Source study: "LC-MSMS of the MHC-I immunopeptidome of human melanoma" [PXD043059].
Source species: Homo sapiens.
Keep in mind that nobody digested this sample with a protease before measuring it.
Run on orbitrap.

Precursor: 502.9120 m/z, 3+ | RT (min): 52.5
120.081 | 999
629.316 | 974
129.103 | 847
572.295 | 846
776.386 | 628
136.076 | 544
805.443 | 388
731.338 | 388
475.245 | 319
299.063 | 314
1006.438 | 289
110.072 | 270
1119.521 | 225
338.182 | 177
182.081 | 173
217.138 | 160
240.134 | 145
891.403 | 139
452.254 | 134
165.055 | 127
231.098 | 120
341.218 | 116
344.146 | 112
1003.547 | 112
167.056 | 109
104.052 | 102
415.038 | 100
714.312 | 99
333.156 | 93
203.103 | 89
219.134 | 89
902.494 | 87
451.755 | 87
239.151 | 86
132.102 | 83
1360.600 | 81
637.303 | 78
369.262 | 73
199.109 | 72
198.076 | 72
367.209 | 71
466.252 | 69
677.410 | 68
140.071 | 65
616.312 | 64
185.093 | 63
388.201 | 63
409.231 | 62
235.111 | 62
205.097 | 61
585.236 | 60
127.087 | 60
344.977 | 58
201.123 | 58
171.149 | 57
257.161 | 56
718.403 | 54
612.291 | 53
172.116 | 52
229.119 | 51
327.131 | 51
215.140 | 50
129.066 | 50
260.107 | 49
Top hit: KQMLDDFGPHRY (confident, 99%)
Modifications: none | Molecular formula: C67H99N19O19S | Error: +3.7 ppm | Bonds covered: 10 of 11 | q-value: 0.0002 | From protein: Uroporphyrinogen decarboxylase (UROD, P06132) | Location: 322-333 | Protein's organism: Homo sapiens | Observed mass: 1505.714 Da | Stretches of unproven order: K1-Q2
Peak assignments:
104.052: imm M
110.072: imm H
120.081: imm F
136.076: imm Y
182.081: y1
201.123: LD-CO internal
205.097: FG internal
229.119: LD internal
239.151: b2-H2O
240.134: b2-NH3
257.161: b2
260.107: QM internal
338.182: y2
344.146: LDD internal
388.201: b3
475.245: y3
572.295: y4
612.291: y5-NH3
616.312: b5
629.316: y5
714.312: b6-NH3
731.338: b6
776.386: y6
891.403: y7
1006.438: y8
1119.521: y9
1360.600: y11-H2O